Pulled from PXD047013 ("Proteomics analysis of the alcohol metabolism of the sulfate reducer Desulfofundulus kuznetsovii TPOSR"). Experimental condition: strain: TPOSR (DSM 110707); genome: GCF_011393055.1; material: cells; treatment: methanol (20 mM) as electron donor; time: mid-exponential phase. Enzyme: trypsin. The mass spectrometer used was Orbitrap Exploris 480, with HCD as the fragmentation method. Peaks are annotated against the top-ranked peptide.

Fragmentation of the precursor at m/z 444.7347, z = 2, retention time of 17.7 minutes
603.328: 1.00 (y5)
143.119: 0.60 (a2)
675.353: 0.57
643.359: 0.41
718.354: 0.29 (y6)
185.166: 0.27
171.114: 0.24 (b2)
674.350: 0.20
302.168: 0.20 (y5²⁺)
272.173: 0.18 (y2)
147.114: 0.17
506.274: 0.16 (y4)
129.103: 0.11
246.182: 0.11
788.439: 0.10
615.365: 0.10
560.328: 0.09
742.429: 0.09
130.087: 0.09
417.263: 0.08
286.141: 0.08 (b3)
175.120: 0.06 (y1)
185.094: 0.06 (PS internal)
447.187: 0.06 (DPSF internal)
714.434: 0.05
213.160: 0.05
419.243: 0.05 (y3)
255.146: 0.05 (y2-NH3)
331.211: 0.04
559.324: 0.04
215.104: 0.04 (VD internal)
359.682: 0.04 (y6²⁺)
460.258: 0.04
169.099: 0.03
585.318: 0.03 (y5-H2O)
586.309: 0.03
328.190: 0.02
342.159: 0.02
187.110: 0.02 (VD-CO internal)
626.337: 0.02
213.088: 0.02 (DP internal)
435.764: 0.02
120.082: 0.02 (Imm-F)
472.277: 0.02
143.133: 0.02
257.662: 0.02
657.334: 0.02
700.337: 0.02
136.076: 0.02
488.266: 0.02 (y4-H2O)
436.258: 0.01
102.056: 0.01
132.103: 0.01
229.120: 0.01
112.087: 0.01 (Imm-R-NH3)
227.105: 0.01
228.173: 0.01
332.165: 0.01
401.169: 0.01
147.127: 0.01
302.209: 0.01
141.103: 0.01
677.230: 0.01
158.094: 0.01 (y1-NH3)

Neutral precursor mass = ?
887.455 Da, calculated as (m/z − 1.00728) × 2.

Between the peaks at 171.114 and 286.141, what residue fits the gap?
Gap: 115.027 | Match: aspartate (D) | Residue mass: 115.027

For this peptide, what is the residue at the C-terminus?
Arginine (R)

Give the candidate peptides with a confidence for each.
AVDPSFPR (near certain)

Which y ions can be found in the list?
y1, y2, y3, y4, y5 and y6.

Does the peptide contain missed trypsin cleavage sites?
There are none.